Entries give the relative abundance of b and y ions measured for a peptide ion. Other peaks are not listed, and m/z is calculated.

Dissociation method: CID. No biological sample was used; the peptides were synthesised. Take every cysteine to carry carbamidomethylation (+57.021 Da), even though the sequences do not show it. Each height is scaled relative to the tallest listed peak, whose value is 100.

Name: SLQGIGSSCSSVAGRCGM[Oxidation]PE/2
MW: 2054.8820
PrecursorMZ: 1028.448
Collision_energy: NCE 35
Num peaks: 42
329.182 1 b3
386.203 2 b4
392.149 2 y3
449.170 1 y4
499.287 5 b5
540.234 1 y10²⁺
556.309 4 b6
609.201 7 y5
643.341 4 b7
707.281 1 y13²⁺
724.352 2 b15²⁺
730.373 3 b8
765.302 13 y6
779.308 2 y15²⁺
804.367 3 b16²⁺
822.323 54 y7
832.878 5 b17²⁺
835.850 5 y16²⁺
864.361 26 y17²⁺
890.404 4 b9
893.360 60 y8
906.395 100 b18²⁺
928.390 32 y18²⁺
954.922 7 b19²⁺
977.436 5 b10
984.932 5 y19²⁺
992.429 19 y9
1064.468 5 b11
1079.461 11 y10
1163.536 13 b12
1166.493 10 y11
1234.573 19 b13
1291.595 4 b14
1326.524 12 y12
1413.556 15 y13
1447.696 18 b15
1500.588 10 y14
1557.609 43 y15
1607.726 6 b16
1670.693 1 y16
1727.715 6 y17
1811.783 25 b18

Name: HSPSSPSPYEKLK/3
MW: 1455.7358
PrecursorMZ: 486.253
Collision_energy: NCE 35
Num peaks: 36
147.113 2 y1
194.650 2 y3²⁺
205.095 1 b4²⁺
225.098 18 b2
259.171 1 y4²⁺
260.197 2 y2
297.138 9 b6²⁺
340.654 12 b7²⁺
340.703 12 y5²⁺
388.292 6 y3
389.180 100 b8²⁺
389.229 100 y6²⁺
409.183 4 b4
432.745 2 y7²⁺
470.712 5 b9²⁺
496.215 27 b5
517.334 12 y4
524.787 3 y9²⁺
535.233 1 b10²⁺
568.303 2 y10²⁺
593.268 1 b6
599.280 3 b11²⁺
616.830 51 y11²⁺
655.822 12 b12²⁺
660.346 24 y12²⁺
680.300 55 b7
680.398 55 y5
777.353 81 b8
777.451 81 y6
864.483 9 y7
940.416 1 b9
961.535 2 y8
1048.567 1 y9
1069.458 1 b10
1135.599 1 y10
1197.553 1 b11

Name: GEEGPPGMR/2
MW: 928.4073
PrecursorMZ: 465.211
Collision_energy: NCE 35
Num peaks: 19
175.119 8 y1
187.071 62 b2
230.620 1 y4²⁺
279.147 13 y5²⁺
306.159 3 y2
307.658 1 y6²⁺
316.114 22 b3
363.181 78 y3
372.179 34 y7²⁺
373.135 37 b4
436.700 1 y8²⁺
460.234 10 y4
470.188 1 b5
557.286 96 y5
567.241 5 b6
614.308 100 y6
624.262 1 b7
743.350 62 y7
755.303 6 b8

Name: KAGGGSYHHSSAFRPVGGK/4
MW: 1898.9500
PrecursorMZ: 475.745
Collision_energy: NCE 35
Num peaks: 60
147.113 1 y1
186.106 1 b5²⁺
200.139 1 b2
204.134 1 y2
205.131 1 y6³⁺
229.142 1 y5²⁺
253.458 1 b8³⁺
254.154 1 y7³⁺
257.161 1 b3
261.156 1 y3
277.833 1 y8³⁺
299.144 1 b9³⁺
306.843 1 y9³⁺
307.193 1 y6²⁺
311.153 1 b7²⁺
314.182 1 b4
328.155 1 b10³⁺
335.854 1 y10³⁺
357.165 3 b11³⁺
360.224 1 y4
371.204 3 b5
379.683 4 b8²⁺
381.540 15 y11³⁺
416.245 3 y8²⁺
427.227 7 y12³⁺
429.867 2 b13³⁺
448.212 7 b9²⁺
457.277 17 y5
458.236 13 b6
481.901 1 b14³⁺
491.728 2 b10²⁺
503.277 15 y10²⁺
510.592 1 y14³⁺
514.252 2 b15³⁺
529.599 3 y15³⁺
547.274 5 b16³⁺
548.606 9 y16³⁺
566.282 3 b17³⁺
567.613 53 y17³⁺
570.763 3 b12²⁺
571.807 20 y11²⁺
591.292 100 y18³⁺
613.378 2 y6
621.299 5 b7
640.336 6 y12²⁺
644.297 1 b13²⁺
722.347 1 b14²⁺
758.358 3 b8
760.446 1 y7
765.384 1 y14²⁺
793.895 1 y15²⁺
820.408 1 b16²⁺
831.484 1 y8
877.430 1 b18²⁺
895.417 1 b9
918.516 1 y9
982.449 1 b10
1005.548 1 y10
1142.607 1 y11
1279.665 1 y12

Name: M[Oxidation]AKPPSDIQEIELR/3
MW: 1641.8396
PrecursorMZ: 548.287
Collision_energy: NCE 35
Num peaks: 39
174.091 1 b3²⁺
175.119 5 y1
209.126 1 y3²⁺
219.080 5 b2
222.617 1 b4²⁺
265.668 1 y4²⁺
271.144 1 b5²⁺
288.203 20 y2
314.660 1 b6²⁺
330.190 3 y5²⁺
347.175 7 b3
372.173 20 b7²⁺
394.219 26 y6²⁺
417.246 42 y3
428.715 78 b8²⁺
444.228 1 b4
450.761 13 y7²⁺
492.745 79 b9²⁺
508.275 2 y8²⁺
530.330 65 y4
541.280 1 b5
557.266 27 b10²⁺
600.317 5 y10²⁺
613.808 26 b11²⁺
628.312 4 b6
648.843 11 y11²⁺
659.372 100 y5
678.329 16 b12²⁺
712.891 7 y12²⁺
734.871 7 b13²⁺
743.339 43 b7
748.409 4 y13²⁺
787.431 71 y6
856.423 39 b8
900.515 2 y7
984.482 4 b9
1015.542 1 y8
1102.574 1 y9
1113.525 1 b10

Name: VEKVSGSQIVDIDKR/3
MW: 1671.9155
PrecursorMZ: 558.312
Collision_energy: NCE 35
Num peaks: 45
175.119 4 y1
229.118 9 b2
266.166 3 y4²⁺
272.160 1 b5²⁺
300.671 1 b6²⁺
303.214 48 y2
323.680 4 y5²⁺
344.187 2 b7²⁺
357.213 6 b3
373.214 9 y6²⁺
408.217 4 b8²⁺
418.241 5 y3
429.756 5 y7²⁺
456.282 20 b4
464.759 5 b9²⁺
493.785 1 y8²⁺
514.293 3 b10²⁺
531.325 11 y4
537.301 3 y9²⁺
543.314 5 b5
565.812 4 y10²⁺
571.806 4 b11²⁺
600.335 5 b6
609.328 48 y11²⁺
628.348 2 b12²⁺
646.352 33 y5
658.862 53 y12²⁺
685.862 33 b13²⁺
687.367 5 b7
722.910 100 y13²⁺
745.420 29 y6
749.909 1 b14²⁺
787.431 5 y14²⁺
815.426 15 b8
858.504 8 y7
928.510 10 b9
986.563 1 y8
1027.578 4 b10
1073.595 1 y9
1130.616 1 y10
1142.605 7 b11
1217.648 1 y11
1255.689 1 b12
1316.717 1 y12
1370.716 1 b13

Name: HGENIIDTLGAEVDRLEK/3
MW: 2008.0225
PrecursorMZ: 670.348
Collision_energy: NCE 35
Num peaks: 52
195.088 3 b2
195.123 3 y3²⁺
273.174 10 y4²⁺
276.132 3 b5²⁺
276.155 3 y2
324.130 3 b3
332.674 7 b6²⁺
380.222 5 y6²⁺
389.239 3 y3
390.188 2 b7²⁺
438.173 4 b4
440.712 15 b8²⁺
444.743 5 y7²⁺
480.261 9 y8²⁺
497.254 4 b9²⁺
508.772 21 y9²⁺
525.764 11 b10²⁺
545.341 21 y4
551.257 36 b5
561.283 2 b11²⁺
565.314 10 y10²⁺
615.838 39 y11²⁺
660.367 17 y5
664.341 19 b6
673.352 1 y12²⁺
675.338 1 b13²⁺
729.894 11 y13²⁺
732.852 1 b14²⁺
759.436 25 y6
779.368 31 b7
786.436 7 y14²⁺
810.902 13 b15²⁺
843.457 24 y15²⁺
867.444 16 b16²⁺
880.416 25 b8
888.479 25 y7
907.978 32 y16²⁺
931.966 58 b17²⁺
936.489 100 y17²⁺
959.516 14 y8
993.500 11 b9
1016.537 54 y9
1050.521 9 b10
1121.559 4 b11
1129.621 5 y10
1230.669 3 y11
1250.601 4 b12
1345.696 3 y12
1349.670 1 b13
1458.780 1 y13
1464.697 5 b14
1571.864 1 y14

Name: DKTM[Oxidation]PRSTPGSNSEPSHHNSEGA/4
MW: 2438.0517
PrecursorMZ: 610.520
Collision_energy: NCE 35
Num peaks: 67
244.129 5 b2
249.127 1 b6³⁺
251.109 1 y7³⁺
276.119 2 y3
278.138 1 b7³⁺
295.136 1 b5²⁺
311.820 1 b8³⁺
345.177 3 b3
363.151 3 y4
363.178 3 b10³⁺
373.187 1 b6²⁺
376.160 1 y7²⁺
384.495 1 y11³⁺
392.189 1 b11³⁺
416.703 1 b7²⁺
422.510 1 y12³⁺
430.203 1 b12³⁺
451.520 2 y13³⁺
459.214 39 b13³⁺
467.227 7 b8²⁺
468.202 72 y9²⁺
470.527 1 y14³⁺
477.194 3 y5
492.212 3 b4
502.228 5 b14³⁺
515.753 2 b9²⁺
532.723 5 y10²⁺
534.579 3 b15³⁺
544.264 14 b10²⁺
563.590 9 b16³⁺
576.239 9 y11²⁺
587.780 14 b11²⁺
589.265 6 b5
614.253 2 y6
617.605 1 y18³⁺
633.261 3 y12²⁺
644.801 30 b12²⁺
649.956 7 y19³⁺
654.962 17 b18³⁺
688.317 29 b13²⁺
692.977 23 b19³⁺
698.968 22 y20³⁺
705.287 4 y14²⁺
721.987 25 b20³⁺
732.651 100 y21³⁺
751.312 12 y7
752.838 39 b14²⁺
753.814 49 y15²⁺
765.001 54 b21³⁺
775.349 3 y22³⁺
784.009 18 b22³⁺
801.365 1 b15²⁺
832.398 1 b7
838.344 4 y8
913.410 4 b17²⁺
925.904 1 y18²⁺
933.446 3 b8
935.397 62 y9
974.431 2 y19²⁺
1030.499 1 b9
1038.961 1 b19²⁺
1047.948 1 y20²⁺
1064.439 1 y10
1087.520 1 b10
1151.471 1 y11
1174.552 1 b11
1504.670 1 b14